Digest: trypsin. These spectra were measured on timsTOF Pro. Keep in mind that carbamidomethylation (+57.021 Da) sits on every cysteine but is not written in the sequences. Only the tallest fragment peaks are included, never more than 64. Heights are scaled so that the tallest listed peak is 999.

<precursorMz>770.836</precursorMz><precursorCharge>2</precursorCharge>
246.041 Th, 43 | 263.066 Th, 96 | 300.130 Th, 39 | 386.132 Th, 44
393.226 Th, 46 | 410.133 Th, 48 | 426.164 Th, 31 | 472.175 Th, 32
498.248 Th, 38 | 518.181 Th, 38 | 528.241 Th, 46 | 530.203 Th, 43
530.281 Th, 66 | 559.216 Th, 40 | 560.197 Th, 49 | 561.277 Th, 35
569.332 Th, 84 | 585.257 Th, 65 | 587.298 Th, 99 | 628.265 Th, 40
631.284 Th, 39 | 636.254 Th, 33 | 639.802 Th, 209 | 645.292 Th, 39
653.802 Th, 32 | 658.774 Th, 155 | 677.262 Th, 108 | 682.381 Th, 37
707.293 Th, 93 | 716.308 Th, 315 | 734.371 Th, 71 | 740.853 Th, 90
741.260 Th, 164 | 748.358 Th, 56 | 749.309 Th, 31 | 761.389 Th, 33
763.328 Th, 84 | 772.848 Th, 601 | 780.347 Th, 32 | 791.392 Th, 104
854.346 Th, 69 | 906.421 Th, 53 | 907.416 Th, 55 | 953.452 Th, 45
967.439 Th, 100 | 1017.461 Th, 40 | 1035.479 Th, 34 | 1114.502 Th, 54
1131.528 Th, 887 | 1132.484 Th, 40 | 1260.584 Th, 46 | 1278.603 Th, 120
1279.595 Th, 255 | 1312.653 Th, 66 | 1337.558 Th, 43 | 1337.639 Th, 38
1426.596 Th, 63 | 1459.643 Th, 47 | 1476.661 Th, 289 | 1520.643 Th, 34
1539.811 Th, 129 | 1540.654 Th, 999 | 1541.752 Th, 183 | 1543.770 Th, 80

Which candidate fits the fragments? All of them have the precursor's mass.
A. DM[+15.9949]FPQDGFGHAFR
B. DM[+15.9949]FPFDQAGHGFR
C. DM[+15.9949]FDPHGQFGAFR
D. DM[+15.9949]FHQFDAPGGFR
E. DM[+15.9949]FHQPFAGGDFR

Option A: DM[+15.9949]FPQDGFGHAFR.

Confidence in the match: high, 99%
Peak labels:
mz,ion
263.066,b2+
393.226,y3+
410.133,b3+
530.281,y4+
587.298,y5+
631.284,y11-NH3++
639.802,y11++
734.371,y6+
791.392,y7+
906.421,y8+
1017.461,y9-NH3+
1114.502,y10-NH3+
1131.528,y10+
1260.584,y11-H2O+
1278.603,y11+
1540.654,p+